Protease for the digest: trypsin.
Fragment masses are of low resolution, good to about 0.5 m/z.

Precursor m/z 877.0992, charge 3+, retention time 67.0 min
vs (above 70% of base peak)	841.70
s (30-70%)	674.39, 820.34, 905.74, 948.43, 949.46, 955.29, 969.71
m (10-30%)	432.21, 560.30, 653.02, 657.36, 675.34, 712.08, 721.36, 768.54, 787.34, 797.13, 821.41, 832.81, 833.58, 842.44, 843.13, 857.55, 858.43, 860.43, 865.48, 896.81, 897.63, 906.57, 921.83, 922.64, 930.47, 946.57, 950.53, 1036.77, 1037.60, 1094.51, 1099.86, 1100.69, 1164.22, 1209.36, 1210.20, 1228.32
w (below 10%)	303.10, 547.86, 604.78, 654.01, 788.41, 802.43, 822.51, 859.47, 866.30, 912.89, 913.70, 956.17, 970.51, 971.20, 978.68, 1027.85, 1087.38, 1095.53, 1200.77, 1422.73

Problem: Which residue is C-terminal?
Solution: Arginine, written R.

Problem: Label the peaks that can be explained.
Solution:
- y2+, 303.10
- y3+, 432.21
- y9++, 547.86
- y4+, 560.30
- y10++, 604.78
- y5+, 674.39
- y5+ iso1, 675.34
- b12++, 712.08
- b6+, 721.36
- b13++, 768.54
- y6+, 787.34
- y6+ iso1, 788.41
- b14++, 797.13
- b7-H2O+, 802.43
- b7+, 820.34
- b7+ iso1, 821.41
- y14++, 841.70
- y15++, 905.74
- b16-H2O++, 912.89
- b16++, 921.83
- b8-H2O+, 930.47
- b8+, 948.43
- b8+ iso1, 949.46
- y16++, 955.29
- b17-H2O++, 969.71
- b17++, 978.68
- y17++, 1036.77
- y18++, 1087.38
- y9+, 1094.51
- y9+ iso1, 1095.53
- b20++, 1164.22
- y20++, 1209.36
- b21++, 1228.32
- b12+, 1422.73

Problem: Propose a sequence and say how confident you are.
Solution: VIDETYVQPDYVLGYSLNQEQR
Probability correct: 99%
Competing matches: n/a

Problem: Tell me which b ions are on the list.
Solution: b6, b7, b8, b12, b13, b14, b16, b17, b20 and b21.